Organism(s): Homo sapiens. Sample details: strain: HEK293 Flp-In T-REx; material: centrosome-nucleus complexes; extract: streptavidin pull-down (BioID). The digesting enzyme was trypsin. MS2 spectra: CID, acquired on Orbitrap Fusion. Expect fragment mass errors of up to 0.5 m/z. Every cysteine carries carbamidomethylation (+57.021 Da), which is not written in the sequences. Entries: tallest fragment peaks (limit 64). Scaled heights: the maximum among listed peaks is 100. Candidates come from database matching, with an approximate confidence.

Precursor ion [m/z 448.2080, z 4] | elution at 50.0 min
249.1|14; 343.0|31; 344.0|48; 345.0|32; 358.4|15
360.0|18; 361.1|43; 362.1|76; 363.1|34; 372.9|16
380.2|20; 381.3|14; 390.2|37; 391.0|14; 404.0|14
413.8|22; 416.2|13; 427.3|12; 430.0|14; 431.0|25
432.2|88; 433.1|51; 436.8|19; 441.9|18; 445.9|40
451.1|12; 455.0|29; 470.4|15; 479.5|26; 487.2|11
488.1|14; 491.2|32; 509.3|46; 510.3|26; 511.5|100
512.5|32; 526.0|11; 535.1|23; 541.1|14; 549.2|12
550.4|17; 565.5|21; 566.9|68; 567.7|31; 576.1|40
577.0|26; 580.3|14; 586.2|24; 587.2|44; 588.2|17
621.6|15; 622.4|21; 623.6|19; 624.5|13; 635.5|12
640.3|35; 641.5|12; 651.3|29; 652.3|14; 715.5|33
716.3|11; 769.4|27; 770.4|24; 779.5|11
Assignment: EHLEMELEKAEM(ox)ER
Assignment confidence: 99%
PTMs: oxidation on M12 | Formula: C73H120N20O28S2 | Precursor error: +0.4 ppm | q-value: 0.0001 | Protein match: Kinectin (KTN1, Q86UP2) | Position in protein: 1207-1220 | Organism: Homo sapiens | Order taken from the database: E1-L3, M12-R14
Ion assignments: 249.1 (b(2)-H2O), 380.2 (b(3)), 441.9 (b(7)++), 451.1 (y(3)), 455.0 (y(7)++), 509.3 (b(4)), 511.5 (y(8)++), 576.1 (y(9)++), 580.3 (y(4)), 640.3 (b(5)), 651.3 (y(5)), 652.3 (y(5) M+1), 769.4 (b(6)), 779.5 (y(6))